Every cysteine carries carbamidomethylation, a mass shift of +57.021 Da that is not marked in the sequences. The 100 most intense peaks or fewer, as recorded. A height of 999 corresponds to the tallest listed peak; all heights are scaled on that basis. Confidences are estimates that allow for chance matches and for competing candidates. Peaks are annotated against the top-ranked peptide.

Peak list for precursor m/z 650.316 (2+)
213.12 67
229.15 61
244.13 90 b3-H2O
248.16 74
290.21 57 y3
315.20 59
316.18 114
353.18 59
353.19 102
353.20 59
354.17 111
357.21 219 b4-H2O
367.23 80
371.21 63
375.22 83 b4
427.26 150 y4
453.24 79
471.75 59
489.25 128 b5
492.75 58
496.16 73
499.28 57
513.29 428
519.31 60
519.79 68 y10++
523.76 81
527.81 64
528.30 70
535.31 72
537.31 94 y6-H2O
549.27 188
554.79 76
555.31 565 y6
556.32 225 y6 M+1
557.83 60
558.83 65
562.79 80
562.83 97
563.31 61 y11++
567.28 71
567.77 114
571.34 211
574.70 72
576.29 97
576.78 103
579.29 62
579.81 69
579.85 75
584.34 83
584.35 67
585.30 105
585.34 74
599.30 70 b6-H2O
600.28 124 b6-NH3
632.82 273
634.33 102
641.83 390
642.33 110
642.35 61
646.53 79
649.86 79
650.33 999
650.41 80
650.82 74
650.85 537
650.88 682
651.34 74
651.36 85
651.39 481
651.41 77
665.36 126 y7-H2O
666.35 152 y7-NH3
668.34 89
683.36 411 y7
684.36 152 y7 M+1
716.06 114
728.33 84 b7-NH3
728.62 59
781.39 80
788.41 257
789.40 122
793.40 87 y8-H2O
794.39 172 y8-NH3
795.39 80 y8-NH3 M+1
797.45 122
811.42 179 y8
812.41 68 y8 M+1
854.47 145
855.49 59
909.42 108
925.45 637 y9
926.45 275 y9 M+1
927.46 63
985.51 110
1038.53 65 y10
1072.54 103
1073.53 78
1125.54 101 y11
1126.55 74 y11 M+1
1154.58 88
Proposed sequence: SSSLNQQGAHSAL 99%
Elemental formula: C52H86N18O21 | Calculated mass: 1298.6215 Da | Share of listed intensity explained: 33% | Cleavages seen: 8 of 12 | From protein: Matrin-3 (MATR3, P43243) | Protein positions: 61-73 | Organism: Homo sapiens | Precursor neutral mass: 1298.617 Da | Termini: one end was not made by the enzyme

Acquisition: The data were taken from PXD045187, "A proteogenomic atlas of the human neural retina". Source species: Homo sapiens. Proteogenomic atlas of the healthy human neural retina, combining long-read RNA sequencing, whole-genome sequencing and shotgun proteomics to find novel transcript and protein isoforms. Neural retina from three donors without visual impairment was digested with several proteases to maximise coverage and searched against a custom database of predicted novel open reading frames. Experimental condition: material: neural retina; clinical group: healthy (no visual impairment). Digestion enzyme: chymotrypsin. Spectra were acquired on timsTOF Pro 2. Fragment masses are of low resolution, good to about 0.5 m/z.